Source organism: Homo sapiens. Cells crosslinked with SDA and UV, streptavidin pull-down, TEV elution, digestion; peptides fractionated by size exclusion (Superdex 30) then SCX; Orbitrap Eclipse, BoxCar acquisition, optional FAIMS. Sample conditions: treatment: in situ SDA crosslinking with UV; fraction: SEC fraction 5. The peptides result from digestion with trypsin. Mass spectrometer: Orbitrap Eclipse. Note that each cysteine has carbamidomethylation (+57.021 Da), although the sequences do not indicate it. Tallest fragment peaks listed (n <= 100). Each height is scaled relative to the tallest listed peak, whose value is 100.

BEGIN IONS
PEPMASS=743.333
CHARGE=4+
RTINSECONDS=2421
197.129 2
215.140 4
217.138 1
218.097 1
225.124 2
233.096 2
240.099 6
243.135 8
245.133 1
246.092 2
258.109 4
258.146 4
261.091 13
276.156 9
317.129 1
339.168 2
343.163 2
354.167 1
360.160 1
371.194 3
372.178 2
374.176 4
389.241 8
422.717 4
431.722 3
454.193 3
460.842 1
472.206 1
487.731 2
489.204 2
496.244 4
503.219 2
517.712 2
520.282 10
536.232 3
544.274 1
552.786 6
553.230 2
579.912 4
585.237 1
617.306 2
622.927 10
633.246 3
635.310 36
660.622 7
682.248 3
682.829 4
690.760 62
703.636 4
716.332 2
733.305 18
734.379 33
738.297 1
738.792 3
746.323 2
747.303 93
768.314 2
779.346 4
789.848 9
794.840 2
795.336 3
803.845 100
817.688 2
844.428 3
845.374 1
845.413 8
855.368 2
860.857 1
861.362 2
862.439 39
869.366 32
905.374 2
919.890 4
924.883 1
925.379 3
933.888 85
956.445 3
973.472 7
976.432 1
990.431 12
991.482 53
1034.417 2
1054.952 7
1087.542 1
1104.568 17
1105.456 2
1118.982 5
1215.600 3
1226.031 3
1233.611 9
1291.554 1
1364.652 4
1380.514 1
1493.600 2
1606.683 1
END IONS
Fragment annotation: y2+ +EK = 276.156, y3+ +L = 389.241, y4+ +M = 520.282, y5+ +D = 635.310, y6+ +V = 734.379, y7+ +Q = 862.439, y7++ = 431.722, y8+ +E = 991.482, y8++ = 496.244, y9+ +I = 1104.568, y9++ = 552.786, y10+ +E = 1233.611, y10++ = 617.306, y11+ +M = 1364.652, y11++ = 682.829, b2+ +NM = 246.092, b3+ +A = 317.129, b4+ +H = 454.193, b7+ +NAE = 768.314, b8+ +H = 905.374, b9+ +E = 1034.417, b9++ = 517.712, b10+ +A = 1105.456, b10++ = 553.230, b11++ +C = 633.246, b12+ +D = 1380.514, b12++ = 690.760, b12+++ = 460.842, b13+ +L = 1493.600, b13++ = 747.303, b14+ +L = 1606.683, b14++ = 803.845, b14+++ = 536.232, b15++ +M = 869.366, b15+++ = 579.912, b16++ +E = 933.888, b16+++ = 622.927, b17++ +I = 990.431, b17+++ = 660.622, b18++ +E = 1054.952, b18+++ = 703.636, b19++ +Q = 1118.982, b19+++ = 746.323, b20+++ +V = 779.346, b21++ +D = 1226.031, b21+++ = 817.688, b22++ +M = 1291.554, b22+++ = 861.362, y2-H2O+ = 258.146, y7-H2O+ = 844.428, y7-NH3+ = 845.413, y7-H2O++ = 422.717, y8-H2O+ = 973.472, y8-NH3++ = 487.731, y9-NH3+ = 1087.542, y9-NH3++ = 544.274, y10-H2O+ = 1215.600, b12-NH3++ = 682.248, b13-H2O++ = 738.297, b13-NH3++ = 738.792, b14-H2O++ = 794.840, b14-NH3++ = 795.336, b15-NH3++ = 860.857, b16-H2O++ = 924.883, b16-NH3++ = 925.379, a2+ = 218.097, EI-CO internal = 215.140, LM-CO internal = 217.138, EI-H2O internal = 225.124, ME-CO internal = 233.096, EQ-H2O internal = 240.099, EI internal = 243.135, LM internal = 245.133, EQ internal = 258.109, ME internal = 261.091, QVD internal = 343.163, EIE-H2O internal = 354.167, DML internal = 360.160, IEQ internal = 371.194, EIE internal = 372.178, LME internal = 374.176, EQVD internal = 472.206, DMLE internal = 489.204, MEIE internal = 503.219
Best match: NMAHNAEHEACDLLMEIEQVDMLEK, near certain
Modified residues: only the fixed ones
Elemental formula: C122H196N34O44S4
Bond coverage: 20 of 24
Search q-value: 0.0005
Protein: 26S proteasome non-ATPase regulatory subunit 2 (PSMD2, Q13200)
Position in protein: 195-219
Order taken from the database: N1-M2, N5-E7, E24-K25